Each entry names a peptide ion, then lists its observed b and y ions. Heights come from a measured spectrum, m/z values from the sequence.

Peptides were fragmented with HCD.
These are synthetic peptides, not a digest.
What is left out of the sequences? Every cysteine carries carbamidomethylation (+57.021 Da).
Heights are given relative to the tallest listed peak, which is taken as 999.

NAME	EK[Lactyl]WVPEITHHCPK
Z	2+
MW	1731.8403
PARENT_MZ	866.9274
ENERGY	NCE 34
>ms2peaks
147.113, 52 [y1]
244.166, 103 [y2]
330.166, 999 [b2]
516.245, 588 [b3]
615.314, 107 [b4]
678.314, 17 [y5]

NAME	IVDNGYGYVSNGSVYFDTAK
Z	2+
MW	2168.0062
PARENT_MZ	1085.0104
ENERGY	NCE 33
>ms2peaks
147.113, 999 [y1]
213.160, 411 [b2]
319.198, 227 [y3]
434.225, 391 [y4]
581.293, 381 [y5]
987.478, 560 [y9]
1188.553, 937 [y11]

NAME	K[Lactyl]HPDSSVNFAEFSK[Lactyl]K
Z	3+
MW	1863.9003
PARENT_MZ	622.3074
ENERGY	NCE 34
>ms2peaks
147.113, 253 [y1]
275.635, 15 [b4(2+)]
291.168, 15 [y4(2+)]
319.151, 11 [b5(2+)]
338.182, 875 [b2]
347.229, 404 [y2]
362.667, 24 [b6(2+)]
412.201, 26 [b7(2+)]
434.261, 528 [y3]
464.742, 11 [y7(2+)]
469.222, 95 [b8(2+)]
542.757, 103 [b9(2+)]
550.262, 102 [b4]
581.329, 746 [y4]
637.294, 112 [b5]
710.372, 820 [y5]
724.326, 585 [b6]
781.409, 814 [y6]
823.394, 389 [b7]
928.477, 262 [y7]
937.437, 999 [b8]
1042.520, 166 [y8]
1084.506, 79 [b9]
1155.543, 20 [b10]
1284.585, 18 [b11]

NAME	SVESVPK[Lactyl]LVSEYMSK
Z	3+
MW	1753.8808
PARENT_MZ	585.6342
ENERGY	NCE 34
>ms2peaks
147.113, 418 [y1]
187.108, 624 [b2]
234.145, 403 [y2]
316.150, 384 [b3]
365.185, 311 [y3]
403.182, 135 [b4]
502.251, 126 [b5]
528.249, 256 [y4]
627.326, 528 [y10(2+)]
657.291, 123 [y5]
744.323, 999 [y6]
843.392, 783 [y7]
956.476, 446 [y8]
1156.592, 111 [y9]
1253.645, 244 [y10]

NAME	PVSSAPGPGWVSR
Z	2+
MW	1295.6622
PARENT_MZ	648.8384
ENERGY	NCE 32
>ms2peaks
175.119, 105 [y1]
197.128, 366 [b2]
262.151, 30 [y2]
284.160, 192 [b3]
351.190, 12 [y6(2+)]
361.219, 29 [y3]
371.193, 119 [b4]
379.701, 6 [y7(2+)]
428.227, 92 [y8(2+)]
442.230, 92 [b5]
463.746, 12 [y9(2+)]
507.262, 3 [y10(2+)]
539.282, 14 [b6]
547.299, 22 [y4]
596.304, 8 [b7]
600.312, 8 [y12(2+)]
604.320, 31 [y5]
701.373, 82 [y6]
758.394, 81 [y7]
855.447, 999 [y8]
926.484, 118 [y9]
936.457, 17 [b10]
1013.516, 129 [y10]
1035.526, 3 [b11]
1100.548, 460 [y11]
1199.617, 72 [y12]

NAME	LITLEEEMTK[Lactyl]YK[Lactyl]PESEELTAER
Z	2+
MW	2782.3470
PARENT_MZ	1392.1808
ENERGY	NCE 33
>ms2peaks
175.119, 93 [y1]
227.175, 64 [b2]
304.162, 19 [y2]
328.223, 106 [b3]
375.199, 59 [y3]
476.246, 78 [y4]
570.350, 23 [b5]
589.330, 65 [y5]
699.392, 53 [b6]
718.373, 65 [y6]
828.435, 55 [b7]
847.416, 31 [y7]
934.448, 98 [y8]
1160.543, 999 [y10]
1360.659, 290 [y11]
1523.722, 342 [y12]
1723.839, 114 [y13]
1824.886, 94 [y14]
1955.927, 23 [y15]

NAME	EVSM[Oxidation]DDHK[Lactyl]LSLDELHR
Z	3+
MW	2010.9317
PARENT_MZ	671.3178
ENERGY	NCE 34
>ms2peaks
175.119, 736 [y1]
229.118, 204 [b2]
312.178, 223 [y2]
316.150, 215 [b3]
335.169, 82 [y5(2+)]
425.262, 268 [y3]
435.227, 46 [y7(2+)]
463.186, 47 [b4]
554.305, 497 [y4]
660.357, 245 [y10(2+)]
669.331, 767 [y5]
717.870, 106 [y11(2+)]
775.384, 195 [y12(2+)]
782.416, 373 [y6]
848.902, 95 [y13(2+)]
869.448, 999 [y7]
892.418, 500 [y14(2+)]
982.532, 575 [y8]
1182.648, 179 [y9]
1230.531, 61 [b10]

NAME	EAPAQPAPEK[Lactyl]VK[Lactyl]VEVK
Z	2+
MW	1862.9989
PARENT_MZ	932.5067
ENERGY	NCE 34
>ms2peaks
147.113, 59 [y1]
201.087, 54 [b2]
246.181, 68 [y2]
298.140, 72 [b3]
369.177, 62 [b4]
375.224, 60 [y3]
474.292, 58 [y4]
497.235, 75 [b5]
600.348, 220 [y9(2+)]
635.866, 14 [y10(2+)]
665.325, 17 [b7]
674.408, 178 [y5]
684.393, 57 [y11(2+)]
773.477, 84 [y6]
832.467, 37 [y14(2+)]
973.593, 71 [y7]
1102.635, 30 [y8]
1199.688, 480 [y9]
1270.725, 82 [y10]
1367.778, 999 [y11]
1566.874, 16 [y13]